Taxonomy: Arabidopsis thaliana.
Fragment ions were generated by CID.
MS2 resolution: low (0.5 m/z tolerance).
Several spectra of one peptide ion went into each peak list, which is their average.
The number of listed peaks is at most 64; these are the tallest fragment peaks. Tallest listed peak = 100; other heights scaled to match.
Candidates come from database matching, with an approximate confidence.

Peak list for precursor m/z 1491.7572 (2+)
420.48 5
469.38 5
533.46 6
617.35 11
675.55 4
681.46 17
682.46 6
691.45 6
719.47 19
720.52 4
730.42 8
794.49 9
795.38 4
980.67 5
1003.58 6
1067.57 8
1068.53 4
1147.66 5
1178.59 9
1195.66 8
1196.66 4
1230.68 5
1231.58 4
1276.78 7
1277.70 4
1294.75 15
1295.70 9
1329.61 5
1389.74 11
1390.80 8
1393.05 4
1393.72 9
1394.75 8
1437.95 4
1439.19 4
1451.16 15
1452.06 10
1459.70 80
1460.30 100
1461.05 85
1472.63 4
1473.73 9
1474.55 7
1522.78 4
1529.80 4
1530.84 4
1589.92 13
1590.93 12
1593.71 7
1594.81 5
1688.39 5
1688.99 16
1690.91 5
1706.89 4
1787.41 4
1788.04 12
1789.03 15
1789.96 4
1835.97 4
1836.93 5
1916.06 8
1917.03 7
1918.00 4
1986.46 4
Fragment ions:
y3 +M[+15.9949]FR 469.38
y5 +PD 681.46
y6 +L 794.49
y8 +SV 980.67
y9 +S 1067.57
y10 +Q 1195.66
y11 +V 1294.75
y12 +V 1393.72
y13 +E 1522.78
y15 +IA 1706.89
y16 +E 1835.97
b1 +[+304.2054]-D 420.48
b2 +I 533.46
b3 +W 719.47
b7 1147.66
b9 +EI 1389.74
b10 +A 1461.05
b11 +E 1589.92
b12 +V 1688.99
b13 +V 1788.04
b14 +Q 1916.06
y10-NH3 1178.59
a3 691.45
y5 isotope 682.46
b3 isotope 720.52
y6 isotope 795.38
y9 isotope 1068.53
y10 isotope 1196.66
y11 isotope 1295.70
b9 isotope 1390.80
y12 isotope 1394.75
b11 isotope 1590.93
b13 isotope 1789.03
y16 isotope 1836.93
b14 isotope 1917.03
Candidates, best first:
- [+304.2054]-DIWPTTEEIAEVVQSSVLPDM[+15.9949]FR | 99%
Elemental formula: C126[13C]7H208N31[15N]O43S | Theoretical neutral mass: 2981.4999 Da | Matched intensity: 53% | Residues the ladder does not order: P4-E7, S16-V17, P19-D20, M21-R23